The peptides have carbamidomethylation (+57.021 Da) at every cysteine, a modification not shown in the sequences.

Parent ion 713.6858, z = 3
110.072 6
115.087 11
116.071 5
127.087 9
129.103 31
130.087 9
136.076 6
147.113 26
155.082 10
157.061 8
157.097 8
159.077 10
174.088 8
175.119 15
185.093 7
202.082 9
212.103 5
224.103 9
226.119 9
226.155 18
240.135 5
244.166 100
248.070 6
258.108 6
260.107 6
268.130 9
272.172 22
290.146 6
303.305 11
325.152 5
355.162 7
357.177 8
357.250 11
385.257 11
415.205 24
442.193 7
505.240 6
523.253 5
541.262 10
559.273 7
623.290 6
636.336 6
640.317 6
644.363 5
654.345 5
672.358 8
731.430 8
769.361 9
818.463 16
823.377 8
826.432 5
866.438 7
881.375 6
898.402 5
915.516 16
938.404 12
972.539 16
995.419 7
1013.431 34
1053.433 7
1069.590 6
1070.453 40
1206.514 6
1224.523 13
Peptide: NSGRPQEEDGPGPSTSSVIPK
ID confidence: 0.99
Alternatives: none
Formula: C88H143N27O35 | Precursor mass error: +5.4 ppm | Explained intensity: 67% | Bond coverage: 14 of 20 | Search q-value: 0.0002 | Protein match: Selenoprotein S (Selenos, Q9BCZ4) | Position in protein: 131-151 | Measured neutral mass: 2138.036 Da
Peak labels: 127.087 internal-GP-CO, 129.103 y1-H2O+, 130.087 y1-NH3+, 147.113 y1+, 155.082 internal-GP, 157.097 internal-PS-CO, 174.088 a2+, 185.093 internal-PS, 202.082 b2+, 212.103 internal-GPG, 226.119 internal-PQ, 226.155 y2-H2O+, 244.166 y2+, 258.108 internal-QE, 355.162 internal-PQE, 357.250 y3+, 415.205 b4+, 559.273 internal-PSTSSV, 623.290 b6-NH3+, 640.317 b6+, 731.430 y7+, 769.361 b7+, 818.463 y8+, 881.375 b8-NH3+, 898.402 b8+, 915.516 y9+, 972.539 y10+, 995.419 b9-H2O+, 1013.431 b9+, 1053.433 b10-NH3+, 1069.590 y11+, 1070.453 b10+, 1206.514 b12-H2O+, 1224.523 b12+

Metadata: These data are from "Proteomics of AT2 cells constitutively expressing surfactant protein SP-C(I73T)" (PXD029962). Source organism: Mus musculus. The sample: strain: C57BL/6J; material: isolated lung alveolar type 2 cells; genotype: Sftpc I73T knock-in with Emc3 deletion in AT2 cells (I73T/CreERT;Emc3 flox/flox). Protease for the digest: trypsin. The mass spectrometer used was Q Exactive HF, with HCD as the fragmentation method.